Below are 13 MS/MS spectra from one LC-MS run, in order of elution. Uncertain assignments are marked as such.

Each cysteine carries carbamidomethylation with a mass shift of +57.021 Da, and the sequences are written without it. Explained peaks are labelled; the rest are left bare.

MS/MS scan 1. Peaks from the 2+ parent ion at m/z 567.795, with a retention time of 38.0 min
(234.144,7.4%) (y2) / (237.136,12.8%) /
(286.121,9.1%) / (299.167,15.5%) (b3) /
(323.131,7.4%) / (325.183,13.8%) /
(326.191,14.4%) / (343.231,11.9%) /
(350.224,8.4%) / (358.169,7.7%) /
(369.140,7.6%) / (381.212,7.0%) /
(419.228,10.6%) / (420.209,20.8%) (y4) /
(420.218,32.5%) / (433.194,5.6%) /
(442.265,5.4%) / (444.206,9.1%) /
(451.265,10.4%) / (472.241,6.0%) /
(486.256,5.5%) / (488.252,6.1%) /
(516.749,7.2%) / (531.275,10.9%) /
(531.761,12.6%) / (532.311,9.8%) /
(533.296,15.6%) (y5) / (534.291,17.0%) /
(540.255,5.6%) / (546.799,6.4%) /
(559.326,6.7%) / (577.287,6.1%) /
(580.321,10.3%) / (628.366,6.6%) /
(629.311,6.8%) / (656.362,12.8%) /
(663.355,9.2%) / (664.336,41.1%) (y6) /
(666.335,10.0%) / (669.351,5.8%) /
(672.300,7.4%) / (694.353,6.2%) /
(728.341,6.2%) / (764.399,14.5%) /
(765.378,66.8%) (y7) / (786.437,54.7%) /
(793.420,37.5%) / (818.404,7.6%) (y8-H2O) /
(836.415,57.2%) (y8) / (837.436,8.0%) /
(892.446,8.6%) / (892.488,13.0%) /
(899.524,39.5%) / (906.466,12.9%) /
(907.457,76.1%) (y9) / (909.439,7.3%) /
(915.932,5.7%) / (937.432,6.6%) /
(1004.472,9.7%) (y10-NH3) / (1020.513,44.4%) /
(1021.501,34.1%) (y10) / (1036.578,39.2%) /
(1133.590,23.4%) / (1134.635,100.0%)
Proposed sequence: INAATMIGQ(+0.98)SK - 90%
Molecular formula: C47H83N13O17S | Monoisotopic mass: 1133.5751 Da | Residues the ladder does not order: G8-Q9, S10-K11

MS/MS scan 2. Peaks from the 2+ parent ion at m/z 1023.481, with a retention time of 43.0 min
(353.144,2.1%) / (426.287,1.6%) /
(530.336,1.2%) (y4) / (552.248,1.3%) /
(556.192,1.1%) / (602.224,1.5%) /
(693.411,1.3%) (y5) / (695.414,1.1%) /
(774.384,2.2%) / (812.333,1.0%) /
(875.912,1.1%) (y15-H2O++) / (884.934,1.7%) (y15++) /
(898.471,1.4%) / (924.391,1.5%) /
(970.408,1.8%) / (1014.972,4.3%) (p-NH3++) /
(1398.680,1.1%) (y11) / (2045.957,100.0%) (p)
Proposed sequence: YNPDTGYLN(+0.98)GEQYNIRK - 45%; YNPDTGYLNGEQ(+0.98)YNIRK - 15%; something else - 40%

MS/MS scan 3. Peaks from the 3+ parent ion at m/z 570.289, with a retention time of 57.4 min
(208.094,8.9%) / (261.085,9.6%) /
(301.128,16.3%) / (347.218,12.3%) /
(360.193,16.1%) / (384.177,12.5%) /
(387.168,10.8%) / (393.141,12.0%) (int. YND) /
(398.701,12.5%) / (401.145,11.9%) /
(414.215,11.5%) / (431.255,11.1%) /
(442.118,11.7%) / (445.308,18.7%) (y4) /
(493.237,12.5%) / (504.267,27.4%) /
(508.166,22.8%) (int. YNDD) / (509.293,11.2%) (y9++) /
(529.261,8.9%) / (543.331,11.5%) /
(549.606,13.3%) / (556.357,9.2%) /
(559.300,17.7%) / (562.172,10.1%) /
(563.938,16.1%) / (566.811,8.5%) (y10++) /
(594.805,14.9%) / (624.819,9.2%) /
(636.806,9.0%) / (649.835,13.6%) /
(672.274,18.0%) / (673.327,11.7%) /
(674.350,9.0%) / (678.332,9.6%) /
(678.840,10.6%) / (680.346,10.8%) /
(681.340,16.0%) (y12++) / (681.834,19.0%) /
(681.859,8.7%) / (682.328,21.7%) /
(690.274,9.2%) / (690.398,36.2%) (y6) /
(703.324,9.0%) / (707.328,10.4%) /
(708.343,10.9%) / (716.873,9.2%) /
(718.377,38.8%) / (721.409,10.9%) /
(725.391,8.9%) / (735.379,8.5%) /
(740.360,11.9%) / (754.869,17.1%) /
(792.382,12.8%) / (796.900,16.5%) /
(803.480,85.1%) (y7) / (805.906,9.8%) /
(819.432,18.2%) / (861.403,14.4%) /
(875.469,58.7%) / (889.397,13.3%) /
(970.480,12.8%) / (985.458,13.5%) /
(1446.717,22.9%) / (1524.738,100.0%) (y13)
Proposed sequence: AIYNDDDVLMNAVKK - 99%
Molecular formula: C74H121N19O25S | Monoisotopic mass: 1707.8502 Da | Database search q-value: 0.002 | Taxon: Flavobacterium johnsoniae | Residues the ladder does not order: A1-I2, N4-D5, D7-V8, M10-N11, A12-K15

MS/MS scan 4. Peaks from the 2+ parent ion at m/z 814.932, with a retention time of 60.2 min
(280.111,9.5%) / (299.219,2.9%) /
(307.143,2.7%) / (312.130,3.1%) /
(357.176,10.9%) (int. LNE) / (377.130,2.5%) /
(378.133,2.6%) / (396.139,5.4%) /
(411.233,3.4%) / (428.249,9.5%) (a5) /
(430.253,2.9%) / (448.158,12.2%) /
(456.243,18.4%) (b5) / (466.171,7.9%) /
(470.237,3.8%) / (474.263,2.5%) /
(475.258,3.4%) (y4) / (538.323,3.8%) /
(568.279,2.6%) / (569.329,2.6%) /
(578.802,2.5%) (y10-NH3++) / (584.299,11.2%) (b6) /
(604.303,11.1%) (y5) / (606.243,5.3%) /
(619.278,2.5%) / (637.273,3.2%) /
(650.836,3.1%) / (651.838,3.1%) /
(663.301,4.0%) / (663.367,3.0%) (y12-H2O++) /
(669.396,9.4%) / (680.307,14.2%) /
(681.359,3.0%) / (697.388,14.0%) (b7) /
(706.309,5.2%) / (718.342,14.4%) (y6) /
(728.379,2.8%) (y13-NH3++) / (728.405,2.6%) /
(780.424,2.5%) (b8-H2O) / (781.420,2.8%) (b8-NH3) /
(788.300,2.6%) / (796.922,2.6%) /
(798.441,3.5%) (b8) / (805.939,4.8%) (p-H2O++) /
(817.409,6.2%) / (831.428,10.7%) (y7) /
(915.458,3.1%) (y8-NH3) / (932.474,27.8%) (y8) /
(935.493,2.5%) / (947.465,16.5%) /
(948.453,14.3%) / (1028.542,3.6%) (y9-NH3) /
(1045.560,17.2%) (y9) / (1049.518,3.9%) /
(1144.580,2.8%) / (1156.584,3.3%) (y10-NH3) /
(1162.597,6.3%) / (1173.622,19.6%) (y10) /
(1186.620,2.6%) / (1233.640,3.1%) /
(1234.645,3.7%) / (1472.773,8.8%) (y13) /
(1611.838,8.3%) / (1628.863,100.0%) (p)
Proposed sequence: VGEGIQLTLNENSVR - 75%; something else - 25%

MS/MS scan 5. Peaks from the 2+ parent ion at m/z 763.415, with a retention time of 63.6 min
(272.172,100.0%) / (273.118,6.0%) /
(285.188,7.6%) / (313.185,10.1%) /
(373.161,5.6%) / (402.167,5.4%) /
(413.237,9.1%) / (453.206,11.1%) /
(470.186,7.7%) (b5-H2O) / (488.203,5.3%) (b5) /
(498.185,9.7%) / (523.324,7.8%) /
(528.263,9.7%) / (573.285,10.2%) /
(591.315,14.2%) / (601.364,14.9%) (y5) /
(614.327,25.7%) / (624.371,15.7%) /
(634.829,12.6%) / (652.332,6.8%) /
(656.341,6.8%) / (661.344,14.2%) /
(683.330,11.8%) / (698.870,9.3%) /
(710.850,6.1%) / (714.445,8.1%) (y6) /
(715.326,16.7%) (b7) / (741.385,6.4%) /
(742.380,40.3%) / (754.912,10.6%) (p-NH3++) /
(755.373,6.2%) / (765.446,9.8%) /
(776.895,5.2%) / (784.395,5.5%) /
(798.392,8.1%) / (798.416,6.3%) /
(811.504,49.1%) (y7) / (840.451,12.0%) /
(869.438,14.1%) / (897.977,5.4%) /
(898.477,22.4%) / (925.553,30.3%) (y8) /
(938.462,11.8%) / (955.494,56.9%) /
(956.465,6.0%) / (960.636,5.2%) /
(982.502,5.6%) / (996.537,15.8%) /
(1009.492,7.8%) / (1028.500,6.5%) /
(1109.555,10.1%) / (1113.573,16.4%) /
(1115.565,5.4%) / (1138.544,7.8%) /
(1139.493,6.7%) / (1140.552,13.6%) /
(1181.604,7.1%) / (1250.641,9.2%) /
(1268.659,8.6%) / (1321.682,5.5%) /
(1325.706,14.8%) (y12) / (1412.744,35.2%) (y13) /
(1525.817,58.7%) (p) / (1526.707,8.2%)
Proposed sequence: LSN(+0.98)GDLNPINVQIK - 85%; something else - 15%
Molecular formula: C66H112N18O23 | Monoisotopic mass: 1524.8148 Da | Taxon: Flavobacterium johnsoniae | Residues the ladder does not order: N3-D5, N10-K14

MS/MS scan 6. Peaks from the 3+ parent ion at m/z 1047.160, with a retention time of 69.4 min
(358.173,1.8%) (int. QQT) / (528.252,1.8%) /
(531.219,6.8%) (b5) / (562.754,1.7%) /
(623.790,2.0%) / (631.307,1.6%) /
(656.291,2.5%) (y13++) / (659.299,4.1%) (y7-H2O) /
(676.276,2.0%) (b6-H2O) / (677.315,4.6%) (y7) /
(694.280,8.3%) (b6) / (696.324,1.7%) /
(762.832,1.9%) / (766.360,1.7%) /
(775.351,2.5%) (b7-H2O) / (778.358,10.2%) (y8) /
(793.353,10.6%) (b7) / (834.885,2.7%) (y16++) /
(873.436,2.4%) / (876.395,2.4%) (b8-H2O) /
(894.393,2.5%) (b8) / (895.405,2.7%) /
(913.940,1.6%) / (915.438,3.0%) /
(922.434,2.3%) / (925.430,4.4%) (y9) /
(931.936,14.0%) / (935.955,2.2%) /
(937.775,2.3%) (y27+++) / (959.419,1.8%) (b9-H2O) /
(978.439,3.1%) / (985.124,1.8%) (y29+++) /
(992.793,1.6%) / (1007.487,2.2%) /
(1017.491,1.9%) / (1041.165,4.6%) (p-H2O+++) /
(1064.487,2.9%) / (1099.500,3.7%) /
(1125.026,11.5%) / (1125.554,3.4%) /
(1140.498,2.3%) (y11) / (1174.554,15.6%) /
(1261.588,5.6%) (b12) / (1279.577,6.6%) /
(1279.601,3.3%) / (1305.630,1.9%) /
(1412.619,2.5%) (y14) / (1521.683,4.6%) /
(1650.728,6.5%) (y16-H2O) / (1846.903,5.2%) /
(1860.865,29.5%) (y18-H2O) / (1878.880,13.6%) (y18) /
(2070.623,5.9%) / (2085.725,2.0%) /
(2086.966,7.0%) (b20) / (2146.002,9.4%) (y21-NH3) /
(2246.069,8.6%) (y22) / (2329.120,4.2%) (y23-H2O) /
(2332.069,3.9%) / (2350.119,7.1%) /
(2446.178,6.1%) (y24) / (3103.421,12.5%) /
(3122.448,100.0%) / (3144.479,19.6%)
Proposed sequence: WAADSYVTT(-18.01)NGLPIQQTGNSQFTGDDTAAK - 35%; something else - 65%

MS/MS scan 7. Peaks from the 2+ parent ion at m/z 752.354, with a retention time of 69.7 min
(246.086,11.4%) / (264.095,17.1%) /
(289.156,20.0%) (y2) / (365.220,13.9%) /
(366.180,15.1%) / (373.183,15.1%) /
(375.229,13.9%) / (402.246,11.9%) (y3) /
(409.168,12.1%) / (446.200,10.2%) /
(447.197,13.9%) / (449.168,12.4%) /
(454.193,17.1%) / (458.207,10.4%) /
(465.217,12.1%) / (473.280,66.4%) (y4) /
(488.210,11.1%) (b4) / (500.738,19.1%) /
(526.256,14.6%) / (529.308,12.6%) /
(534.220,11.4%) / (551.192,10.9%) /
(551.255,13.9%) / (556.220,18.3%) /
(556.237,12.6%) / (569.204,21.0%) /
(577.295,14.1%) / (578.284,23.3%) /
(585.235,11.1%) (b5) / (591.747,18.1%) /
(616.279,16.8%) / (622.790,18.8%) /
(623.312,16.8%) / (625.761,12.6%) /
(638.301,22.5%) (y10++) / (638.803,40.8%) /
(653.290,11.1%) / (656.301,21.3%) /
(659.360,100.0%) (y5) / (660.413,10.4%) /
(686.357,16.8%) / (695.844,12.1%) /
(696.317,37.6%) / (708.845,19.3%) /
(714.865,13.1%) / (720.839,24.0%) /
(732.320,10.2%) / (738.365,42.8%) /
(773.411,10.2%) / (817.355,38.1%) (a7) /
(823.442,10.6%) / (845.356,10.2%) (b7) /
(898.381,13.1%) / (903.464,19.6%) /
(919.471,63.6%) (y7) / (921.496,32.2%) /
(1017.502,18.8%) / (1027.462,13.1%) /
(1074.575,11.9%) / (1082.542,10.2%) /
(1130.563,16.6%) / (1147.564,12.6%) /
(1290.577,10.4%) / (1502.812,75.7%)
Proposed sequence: DIMQN(-17.03)PYWAINR - 70%; something else - 30%

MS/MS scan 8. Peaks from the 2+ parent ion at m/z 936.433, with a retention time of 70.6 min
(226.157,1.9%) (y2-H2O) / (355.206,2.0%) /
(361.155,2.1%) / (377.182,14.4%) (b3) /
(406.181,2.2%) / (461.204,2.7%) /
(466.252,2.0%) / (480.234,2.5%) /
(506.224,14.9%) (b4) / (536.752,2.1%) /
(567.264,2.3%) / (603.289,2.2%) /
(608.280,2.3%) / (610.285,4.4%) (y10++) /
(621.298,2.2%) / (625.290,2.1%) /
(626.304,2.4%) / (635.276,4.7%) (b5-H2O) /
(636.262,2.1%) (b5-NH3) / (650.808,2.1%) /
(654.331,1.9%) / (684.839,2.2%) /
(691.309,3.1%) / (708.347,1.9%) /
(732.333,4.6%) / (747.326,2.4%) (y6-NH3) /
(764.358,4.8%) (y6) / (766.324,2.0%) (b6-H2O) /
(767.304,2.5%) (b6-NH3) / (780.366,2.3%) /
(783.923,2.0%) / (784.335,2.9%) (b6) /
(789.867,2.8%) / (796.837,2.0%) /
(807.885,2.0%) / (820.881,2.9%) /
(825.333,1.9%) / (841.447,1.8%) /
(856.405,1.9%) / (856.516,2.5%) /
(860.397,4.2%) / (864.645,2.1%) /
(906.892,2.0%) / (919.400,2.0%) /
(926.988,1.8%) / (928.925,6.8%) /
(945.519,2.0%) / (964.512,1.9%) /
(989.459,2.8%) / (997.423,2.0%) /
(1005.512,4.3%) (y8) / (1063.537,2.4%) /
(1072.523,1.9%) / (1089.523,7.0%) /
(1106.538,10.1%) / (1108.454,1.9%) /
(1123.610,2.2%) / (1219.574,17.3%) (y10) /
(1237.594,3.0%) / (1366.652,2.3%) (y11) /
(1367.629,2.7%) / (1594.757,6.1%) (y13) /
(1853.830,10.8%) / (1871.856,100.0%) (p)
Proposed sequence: YNVEFMT(-18.01)QIYNDQPK - 70%; something else - 30%

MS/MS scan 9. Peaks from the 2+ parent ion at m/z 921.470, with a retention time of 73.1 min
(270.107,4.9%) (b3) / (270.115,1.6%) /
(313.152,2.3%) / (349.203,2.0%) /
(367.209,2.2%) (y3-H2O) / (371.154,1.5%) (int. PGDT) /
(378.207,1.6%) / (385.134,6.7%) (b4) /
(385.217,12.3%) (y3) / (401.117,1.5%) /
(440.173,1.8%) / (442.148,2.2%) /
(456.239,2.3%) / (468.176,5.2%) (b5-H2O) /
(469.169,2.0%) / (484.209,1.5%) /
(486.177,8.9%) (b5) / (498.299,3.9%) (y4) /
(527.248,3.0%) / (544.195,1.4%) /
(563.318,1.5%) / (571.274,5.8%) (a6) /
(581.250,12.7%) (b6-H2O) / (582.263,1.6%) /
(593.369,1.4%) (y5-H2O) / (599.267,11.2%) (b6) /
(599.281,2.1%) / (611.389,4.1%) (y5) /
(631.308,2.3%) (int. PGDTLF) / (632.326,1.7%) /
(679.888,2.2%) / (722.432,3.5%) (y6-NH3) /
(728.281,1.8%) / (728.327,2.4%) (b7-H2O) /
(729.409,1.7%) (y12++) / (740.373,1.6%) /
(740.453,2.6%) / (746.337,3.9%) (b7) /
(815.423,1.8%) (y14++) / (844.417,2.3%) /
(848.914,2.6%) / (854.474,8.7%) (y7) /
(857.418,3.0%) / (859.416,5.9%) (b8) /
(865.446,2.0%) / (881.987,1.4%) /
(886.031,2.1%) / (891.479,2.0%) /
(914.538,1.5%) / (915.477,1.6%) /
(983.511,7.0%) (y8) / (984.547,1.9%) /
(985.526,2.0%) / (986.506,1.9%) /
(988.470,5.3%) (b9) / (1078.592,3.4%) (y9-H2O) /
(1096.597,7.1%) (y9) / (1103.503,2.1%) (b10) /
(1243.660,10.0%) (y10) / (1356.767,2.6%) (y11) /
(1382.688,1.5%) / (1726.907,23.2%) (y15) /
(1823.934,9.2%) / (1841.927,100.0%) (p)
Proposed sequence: DPGDTLFLEDQLIHTK - 99%
Molecular formula: C82H128N20O28 | Monoisotopic mass: 1840.9207 Da | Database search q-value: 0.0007 | Taxon: Flavobacterium johnsoniae | Residues the ladder does not order: H14-K16

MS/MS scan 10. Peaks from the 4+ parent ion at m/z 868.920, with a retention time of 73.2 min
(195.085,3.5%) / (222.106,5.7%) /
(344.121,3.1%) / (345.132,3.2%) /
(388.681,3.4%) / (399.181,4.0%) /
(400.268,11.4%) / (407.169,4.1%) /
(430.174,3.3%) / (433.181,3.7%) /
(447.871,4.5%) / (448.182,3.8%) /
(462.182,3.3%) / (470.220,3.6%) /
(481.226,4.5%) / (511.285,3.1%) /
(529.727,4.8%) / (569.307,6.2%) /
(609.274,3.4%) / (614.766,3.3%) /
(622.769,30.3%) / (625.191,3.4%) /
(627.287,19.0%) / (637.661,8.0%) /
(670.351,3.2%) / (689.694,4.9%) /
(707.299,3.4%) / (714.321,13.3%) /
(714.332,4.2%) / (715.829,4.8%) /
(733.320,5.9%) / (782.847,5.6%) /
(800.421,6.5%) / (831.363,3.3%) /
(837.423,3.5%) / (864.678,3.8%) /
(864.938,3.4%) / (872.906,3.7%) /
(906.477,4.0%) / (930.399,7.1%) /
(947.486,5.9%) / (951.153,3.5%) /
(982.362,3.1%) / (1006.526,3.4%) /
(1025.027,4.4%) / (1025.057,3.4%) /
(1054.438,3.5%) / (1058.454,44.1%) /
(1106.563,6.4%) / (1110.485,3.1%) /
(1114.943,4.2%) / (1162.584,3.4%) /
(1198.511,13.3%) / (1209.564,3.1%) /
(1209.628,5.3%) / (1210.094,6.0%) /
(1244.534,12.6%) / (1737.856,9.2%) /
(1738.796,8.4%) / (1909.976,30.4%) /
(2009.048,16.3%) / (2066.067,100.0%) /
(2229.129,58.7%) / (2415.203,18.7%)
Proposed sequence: unidentified

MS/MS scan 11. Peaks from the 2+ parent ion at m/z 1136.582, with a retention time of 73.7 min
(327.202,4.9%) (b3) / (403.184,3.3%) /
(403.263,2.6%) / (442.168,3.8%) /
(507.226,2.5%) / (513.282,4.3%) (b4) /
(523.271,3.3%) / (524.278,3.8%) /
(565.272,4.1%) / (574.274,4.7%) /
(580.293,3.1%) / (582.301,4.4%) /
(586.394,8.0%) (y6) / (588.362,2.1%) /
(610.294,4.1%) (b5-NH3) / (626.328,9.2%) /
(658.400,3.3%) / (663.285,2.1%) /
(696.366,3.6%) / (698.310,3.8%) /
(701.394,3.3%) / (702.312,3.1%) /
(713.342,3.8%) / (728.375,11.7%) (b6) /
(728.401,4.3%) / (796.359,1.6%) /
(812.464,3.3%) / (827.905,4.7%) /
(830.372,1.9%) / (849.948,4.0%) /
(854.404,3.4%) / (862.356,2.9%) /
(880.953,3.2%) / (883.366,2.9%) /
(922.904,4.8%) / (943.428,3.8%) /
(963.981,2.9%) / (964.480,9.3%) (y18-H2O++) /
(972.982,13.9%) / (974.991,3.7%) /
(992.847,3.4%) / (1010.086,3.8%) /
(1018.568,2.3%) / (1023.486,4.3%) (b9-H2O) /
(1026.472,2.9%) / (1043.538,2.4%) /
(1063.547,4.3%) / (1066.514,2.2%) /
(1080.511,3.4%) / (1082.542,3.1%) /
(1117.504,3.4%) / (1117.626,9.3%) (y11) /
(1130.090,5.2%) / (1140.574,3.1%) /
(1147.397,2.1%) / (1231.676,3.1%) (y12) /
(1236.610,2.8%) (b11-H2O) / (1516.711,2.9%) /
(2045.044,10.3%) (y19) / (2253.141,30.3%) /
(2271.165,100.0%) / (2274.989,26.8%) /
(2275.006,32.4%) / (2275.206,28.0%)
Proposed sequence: NLVWNTPESNVN(+0.98)TSEAIAALK - 65%; NLVWNTPESNVNTSEAIAALK at M+1 - 10%; something else - 25%

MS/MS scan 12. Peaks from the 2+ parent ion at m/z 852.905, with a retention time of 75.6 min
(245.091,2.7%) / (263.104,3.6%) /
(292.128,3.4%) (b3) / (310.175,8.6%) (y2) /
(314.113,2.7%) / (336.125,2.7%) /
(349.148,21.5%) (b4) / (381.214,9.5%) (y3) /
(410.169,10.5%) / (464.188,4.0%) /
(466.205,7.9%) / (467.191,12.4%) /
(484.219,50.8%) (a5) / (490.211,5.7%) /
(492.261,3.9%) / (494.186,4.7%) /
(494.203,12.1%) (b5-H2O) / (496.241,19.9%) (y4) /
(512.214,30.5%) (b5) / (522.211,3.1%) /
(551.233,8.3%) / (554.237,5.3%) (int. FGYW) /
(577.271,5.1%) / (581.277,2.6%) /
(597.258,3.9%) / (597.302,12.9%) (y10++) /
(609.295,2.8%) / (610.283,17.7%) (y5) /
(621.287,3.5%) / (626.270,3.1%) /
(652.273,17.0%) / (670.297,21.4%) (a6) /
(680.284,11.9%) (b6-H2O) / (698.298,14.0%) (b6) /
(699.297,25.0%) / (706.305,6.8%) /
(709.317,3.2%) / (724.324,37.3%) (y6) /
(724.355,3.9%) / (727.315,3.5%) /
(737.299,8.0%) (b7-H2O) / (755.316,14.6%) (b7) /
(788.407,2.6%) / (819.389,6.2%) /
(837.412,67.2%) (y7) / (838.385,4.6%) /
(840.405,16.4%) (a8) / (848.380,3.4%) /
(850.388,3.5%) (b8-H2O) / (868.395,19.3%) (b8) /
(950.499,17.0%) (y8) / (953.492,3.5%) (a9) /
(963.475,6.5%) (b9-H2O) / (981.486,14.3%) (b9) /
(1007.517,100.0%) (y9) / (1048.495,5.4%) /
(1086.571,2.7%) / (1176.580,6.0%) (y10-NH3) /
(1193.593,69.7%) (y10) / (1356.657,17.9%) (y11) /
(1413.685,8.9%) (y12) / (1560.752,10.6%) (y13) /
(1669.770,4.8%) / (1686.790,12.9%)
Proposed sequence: SGFGYWGILNNN(+0.98)AYK - 95%
Molecular formula: C80H109N19O23 | Monoisotopic mass: 1703.7944 Da | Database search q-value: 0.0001 | Taxon: Flavobacterium johnsoniae | Residues the ladder does not order: S1-G2, Y14-K15

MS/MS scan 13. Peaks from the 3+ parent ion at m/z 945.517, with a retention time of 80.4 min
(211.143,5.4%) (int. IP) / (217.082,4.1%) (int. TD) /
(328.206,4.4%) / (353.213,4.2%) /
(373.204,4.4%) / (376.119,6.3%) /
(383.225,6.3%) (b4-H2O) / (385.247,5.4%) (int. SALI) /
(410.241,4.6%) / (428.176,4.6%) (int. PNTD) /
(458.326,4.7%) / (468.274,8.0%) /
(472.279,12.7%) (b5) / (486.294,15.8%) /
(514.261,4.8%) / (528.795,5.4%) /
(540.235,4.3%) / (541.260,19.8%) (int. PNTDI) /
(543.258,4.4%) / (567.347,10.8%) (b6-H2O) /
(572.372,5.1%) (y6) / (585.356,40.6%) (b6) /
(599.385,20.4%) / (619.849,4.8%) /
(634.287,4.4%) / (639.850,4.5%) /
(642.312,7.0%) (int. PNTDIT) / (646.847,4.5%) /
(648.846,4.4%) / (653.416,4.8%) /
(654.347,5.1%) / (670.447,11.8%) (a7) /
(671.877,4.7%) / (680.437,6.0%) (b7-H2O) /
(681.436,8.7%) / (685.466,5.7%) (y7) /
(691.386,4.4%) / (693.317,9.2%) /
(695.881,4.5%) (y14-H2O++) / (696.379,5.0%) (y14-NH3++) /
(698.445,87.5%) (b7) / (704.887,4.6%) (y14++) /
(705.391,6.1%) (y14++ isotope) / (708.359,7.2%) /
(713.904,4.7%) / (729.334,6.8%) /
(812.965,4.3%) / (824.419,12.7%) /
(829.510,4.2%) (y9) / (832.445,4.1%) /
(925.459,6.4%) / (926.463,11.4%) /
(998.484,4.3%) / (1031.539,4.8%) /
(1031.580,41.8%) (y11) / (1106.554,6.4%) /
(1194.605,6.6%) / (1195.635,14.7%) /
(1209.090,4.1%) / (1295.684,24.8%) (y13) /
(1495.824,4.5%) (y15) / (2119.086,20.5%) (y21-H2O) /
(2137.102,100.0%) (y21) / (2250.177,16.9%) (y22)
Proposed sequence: LVTSALIPNTDITSLTYSN(+0.98)GSLIIGAAK - 90%
Molecular formula: C126H212N30O43 | Monoisotopic mass: 2833.5325 Da | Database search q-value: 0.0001 | Taxon: Flavobacterium johnsoniae | Residues the ladder does not order: L1-A5, P8-T13, T16-Y17, S18-N19, G20-S21, I23-K28

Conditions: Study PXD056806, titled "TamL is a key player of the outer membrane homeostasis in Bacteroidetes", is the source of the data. Sample from Flavobacterium johnsoniae. Sample conditions: medium: CYE medium. Proteins were digested with trypsin. Instrument | timsTOF Pro.